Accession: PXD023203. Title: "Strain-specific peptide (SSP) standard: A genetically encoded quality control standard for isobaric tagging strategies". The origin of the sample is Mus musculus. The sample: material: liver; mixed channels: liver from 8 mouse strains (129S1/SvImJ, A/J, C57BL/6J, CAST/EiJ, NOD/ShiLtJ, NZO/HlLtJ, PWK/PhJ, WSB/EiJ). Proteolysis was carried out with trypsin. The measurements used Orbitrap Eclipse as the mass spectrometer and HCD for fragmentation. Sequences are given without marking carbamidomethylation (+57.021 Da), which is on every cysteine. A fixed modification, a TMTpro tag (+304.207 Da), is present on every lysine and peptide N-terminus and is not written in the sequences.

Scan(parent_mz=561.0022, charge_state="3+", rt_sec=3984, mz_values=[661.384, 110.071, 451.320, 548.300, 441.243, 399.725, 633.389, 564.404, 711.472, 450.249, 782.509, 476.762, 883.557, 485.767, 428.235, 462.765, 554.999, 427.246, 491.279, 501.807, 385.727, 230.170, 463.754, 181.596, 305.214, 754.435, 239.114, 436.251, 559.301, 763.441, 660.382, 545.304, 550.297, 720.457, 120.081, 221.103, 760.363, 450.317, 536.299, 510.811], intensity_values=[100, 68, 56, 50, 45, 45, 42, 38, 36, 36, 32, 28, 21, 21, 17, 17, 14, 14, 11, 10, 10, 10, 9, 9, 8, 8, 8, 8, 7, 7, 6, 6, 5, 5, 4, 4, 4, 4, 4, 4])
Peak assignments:
| m/z | ion |
|---|---|
| 110.071 | H immonium |
| 120.081 | F immonium |
| 221.103 | HT-H2O internal |
| 239.114 | HT internal |
| 305.214 | whole tag |
| 399.725 | b5++ |
| 441.243 | b6-H2O++ |
| 450.249 | b6++ |
| 451.320 | y1 |
| 476.762 | b7-H2O++ |
| 485.767 | b7++ |
| 491.279 | b2 |
| 501.807 | y6-H2O++ |
| 510.811 | y6++ |
| 548.300 | b3 |
| 550.297 | b8-H2O++ |
| 554.999 | precursor-H2O+++ |
| 559.301 | b8++ |
| 564.404 | y2 |
| 633.389 | a4 |
| 660.382 | y9++ |
| 661.384 | b4 |
| 711.472 | y3 |
| 782.509 | y4 |
| 883.557 | y5 |
Sequence: GEGIHTAFLK (0.99)
Share of listed intensity explained: 84% | Backbone bonds with an ion: 9 of 9 | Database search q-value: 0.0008 | Protein match: Carbamoyl-phosphate synthase [ammonia], mitochondrial (Cps1, Q8C196) | Neutral mass: 1679.985 Da | Specificity: one end was not made by the enzyme | Stretches of unproven order: none